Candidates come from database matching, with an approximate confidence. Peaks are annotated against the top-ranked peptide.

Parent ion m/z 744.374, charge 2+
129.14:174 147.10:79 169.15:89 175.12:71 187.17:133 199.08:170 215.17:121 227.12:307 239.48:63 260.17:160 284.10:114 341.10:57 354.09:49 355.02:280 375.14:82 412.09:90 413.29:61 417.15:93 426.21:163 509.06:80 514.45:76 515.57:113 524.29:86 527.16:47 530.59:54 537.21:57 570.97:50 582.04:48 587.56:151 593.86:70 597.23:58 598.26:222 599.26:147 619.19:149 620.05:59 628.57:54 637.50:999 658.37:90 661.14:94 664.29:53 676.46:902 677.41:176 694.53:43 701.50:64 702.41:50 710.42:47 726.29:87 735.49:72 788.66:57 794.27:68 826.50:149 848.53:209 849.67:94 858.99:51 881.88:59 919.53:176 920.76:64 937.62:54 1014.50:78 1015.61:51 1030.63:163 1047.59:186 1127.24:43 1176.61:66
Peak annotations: 147.10 y1 +K; 260.17 y2 +L; 375.14 y3 +D; 676.46 y6 +PGF; 848.53 y8 +GD; 919.53 y9 +A; 1047.59 y10 +Q; 524.29 y10++; 1176.61 y11 +E; 637.50 y12++ +P; 215.17 b2 +LT; 129.14 y1-H2O; 658.37 y6-H2O; 1030.63 y10-NH3; 187.17 a2; 735.49 parent-H2O++; 677.41 y6 M+1; 849.67 y8 M+1
Possible sequences:
1. LTPEQAGDPGFDLK [very strong]
Formula: C66H102N16O23 | Explained intensity: 49% | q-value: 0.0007 | Precursor neutral mass: 1486.733 Da | Residues the ladder does not order: L1-T2, G7-D8, P9-F11

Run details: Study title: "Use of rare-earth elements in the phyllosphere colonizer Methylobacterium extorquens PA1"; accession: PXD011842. Taxon: Methylorubrum extorquens PA1. Sample conditions: strain: PA1; material: bacterial cells; setting: in planta (Arabidopsis thaliana phyllosphere). The protein sample was treated with trypsin for digestion. Tandem mass spectra were obtained on Orbitrap Fusion by means of HCD fragmentation. The fragment scans are low resolution (about ±0.5 m/z).